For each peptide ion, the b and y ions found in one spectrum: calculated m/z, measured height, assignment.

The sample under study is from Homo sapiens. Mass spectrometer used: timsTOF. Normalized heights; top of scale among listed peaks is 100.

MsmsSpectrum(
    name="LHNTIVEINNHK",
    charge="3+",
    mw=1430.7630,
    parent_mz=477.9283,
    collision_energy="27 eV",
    x=[251.150, 256.632, 284.172, 313.174, 339.700, 365.193, 398.215, 466.241, 512.258, 534.296, 579.325, 591.317, 625.342, 659.847, 678.393, 754.384, 807.436, 853.453, 920.520, 966.537],
    h=[36, 49, 39, 36, 60, 28, 65, 58, 39, 36, 100, 18, 39, 39, 50, 90, 17, 34, 24, 27],
    ann=["b2", "y4^2", "y2", "y5^2", "b6^2", "b3", "y3", "b4", "y4", "y9^2", "b5", "y10^2", "y5", "y11^2", "b6", "y6", "b7", "y7", "b8", "y8"]
)

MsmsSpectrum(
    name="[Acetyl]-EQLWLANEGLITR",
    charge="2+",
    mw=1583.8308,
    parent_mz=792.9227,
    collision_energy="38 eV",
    x=[276.167, 300.119, 389.251, 413.203, 502.335, 559.356, 599.282, 688.399, 712.366, 783.404, 802.442, 873.479, 986.563, 1026.489, 1172.642, 1285.726],
    h=[23, 31, 28, 55, 13, 14, 31, 19, 30, 7, 35, 45, 100, 15, 21, 16],
    ann=["y2", "b2", "y3", "b3", "y4", "y5", "b4", "y6", "b5", "b6", "y7", "y8", "y9", "b8", "y10", "y11"]
)

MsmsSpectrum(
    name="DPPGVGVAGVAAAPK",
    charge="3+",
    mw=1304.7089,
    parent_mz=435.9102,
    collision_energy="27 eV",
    x=[386.240, 457.277, 470.285, 547.322, 556.345, 750.378, 849.446],
    h=[24, 100, 80, 65, 87, 43, 24],
    ann=["y4", "y5", "y11^2", "y13^2", "y6", "b9", "b10"]
)